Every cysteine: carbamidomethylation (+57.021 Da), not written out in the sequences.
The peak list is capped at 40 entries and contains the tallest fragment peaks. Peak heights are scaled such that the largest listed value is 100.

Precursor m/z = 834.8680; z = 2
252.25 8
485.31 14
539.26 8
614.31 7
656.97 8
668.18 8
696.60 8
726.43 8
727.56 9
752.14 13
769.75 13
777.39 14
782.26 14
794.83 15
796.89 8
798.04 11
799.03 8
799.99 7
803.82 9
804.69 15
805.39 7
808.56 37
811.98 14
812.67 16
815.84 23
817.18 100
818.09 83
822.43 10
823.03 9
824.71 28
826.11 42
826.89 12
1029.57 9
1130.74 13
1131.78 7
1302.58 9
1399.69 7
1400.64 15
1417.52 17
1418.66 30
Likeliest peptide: NHN[+0.9840]GDTSISQEFYR
P(correct): 98%
Mods: deamidation on N3; Chemical formula: C70H101N21O27; Calculated monoisotopic mass: 1667.7176 Da; Bond coverage: 7 of 13; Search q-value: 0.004; From protein: Probable alpha/beta-glucosidase agdC (M408DRAFT_328656, A0A0C2XLJ6); Species: Serendipita vermifera; Observed mass: 1667.721 Da; Order taken from the database: N1-H2, G4-D5, I8-Q10, F12-R14
Fragment ions:
252.25 8 b2
485.31 14 y3
539.26 8 b5
614.31 7 y4
656.97 8 n/a
668.18 8 n/a
696.60 8 n/a
726.43 8 n/a
727.56 9 b7
752.14 13 n/a
769.75 13 n/a
777.39 14 n/a
782.26 14 n/a
794.83 15 n/a
796.89 8 n/a
798.04 11 n/a
799.03 8 n/a
799.99 7 n/a
803.82 9 n/a
804.69 15 n/a
805.39 7 n/a
808.56 37 n/a
811.98 14 n/a
812.67 16 n/a
815.84 23 n/a
817.18 100 n/a
818.09 83 n/a
822.43 10 b8-H2O
823.03 9 n/a
824.71 28 n/a
826.11 42 parent-H2O(2+)
826.89 12 n/a
1029.57 9 y8
1130.74 13 y9
1131.78 7 y9 iso1
1302.58 9 y11
1399.69 7 y12-H2O
1400.64 15 y12-NH3
1417.52 17 y12
1418.66 30 n/a

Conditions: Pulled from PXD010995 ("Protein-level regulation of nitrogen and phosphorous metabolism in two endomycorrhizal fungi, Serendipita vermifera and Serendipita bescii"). The material is from Serendipita vermifera MAFF 305830. Digestion enzyme: trypsin. Fragments were measured at unit resolution, so match them within 0.5 m/z.